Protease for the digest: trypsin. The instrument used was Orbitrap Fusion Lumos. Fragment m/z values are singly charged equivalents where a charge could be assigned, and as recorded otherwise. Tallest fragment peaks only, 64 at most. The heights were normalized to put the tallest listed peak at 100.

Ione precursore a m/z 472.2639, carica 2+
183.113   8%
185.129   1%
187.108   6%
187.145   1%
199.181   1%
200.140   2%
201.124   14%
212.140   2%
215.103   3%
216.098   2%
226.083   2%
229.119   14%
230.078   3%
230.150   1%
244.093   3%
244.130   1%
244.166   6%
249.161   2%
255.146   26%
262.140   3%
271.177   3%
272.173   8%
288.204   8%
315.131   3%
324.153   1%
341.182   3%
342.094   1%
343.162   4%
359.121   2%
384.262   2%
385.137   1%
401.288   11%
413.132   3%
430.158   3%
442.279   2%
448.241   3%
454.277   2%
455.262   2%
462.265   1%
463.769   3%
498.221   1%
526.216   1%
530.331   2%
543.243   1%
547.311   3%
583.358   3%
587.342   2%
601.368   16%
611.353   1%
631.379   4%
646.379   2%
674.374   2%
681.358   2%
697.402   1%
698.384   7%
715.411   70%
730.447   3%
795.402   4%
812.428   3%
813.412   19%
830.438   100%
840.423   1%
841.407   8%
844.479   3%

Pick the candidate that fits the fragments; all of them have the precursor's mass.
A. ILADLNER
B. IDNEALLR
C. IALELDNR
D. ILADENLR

Candidate B. Matched b and y ions per candidate: 1 for A, 8 for B, 2 for C and 2 for D.

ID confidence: secure
Ion assignments:
288.204: y2
401.288: y3
601.368: y5
715.411: y6
830.438: y7
229.119: b2
343.162: b3
543.243: b5
271.177: y2-NH3
384.262: y3-NH3
583.358: y5-H2O
697.402: y6-H2O
698.384: y6-NH3
812.428: y7-H2O
813.412: y7-NH3
526.216: b5-NH3
201.124: a2
185.129: AL internal
216.098: NE-CO internal
226.083: NE-H2O internal
230.078: DN internal
244.093: NE internal
315.131: NEA internal
359.121: DNE internal
430.158: DNEA internal